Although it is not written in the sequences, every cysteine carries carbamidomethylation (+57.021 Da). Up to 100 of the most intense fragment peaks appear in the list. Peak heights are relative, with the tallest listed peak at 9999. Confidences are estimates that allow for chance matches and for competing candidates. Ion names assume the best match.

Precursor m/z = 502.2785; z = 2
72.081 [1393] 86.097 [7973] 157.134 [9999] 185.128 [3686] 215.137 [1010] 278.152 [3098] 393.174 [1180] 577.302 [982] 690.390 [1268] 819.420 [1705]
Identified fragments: 157.134 (a2) | 86.097 (imm L/I) | 185.128 (b2) | 278.152 (y2) | 819.420 (y7) | 690.390 (y6) | 393.174 (y3) | 577.302 (y5)
Top candidate: AIELAIDMK
Match probability: 99%
Chemical formula: C44H78N10O14S
Error: +0.5 ppm
Intensity explained: 93%
Cleavages seen: 5 of 8
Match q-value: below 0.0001
Precursor neutral mass: 1002.542 Da

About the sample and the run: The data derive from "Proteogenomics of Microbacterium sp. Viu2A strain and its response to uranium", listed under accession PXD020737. Organism: Microbacterium sp. The sample: strain: Viu2A. Proteins were cut into peptides with trypsin. The experiment used Q Exactive HF as its mass spectrometer.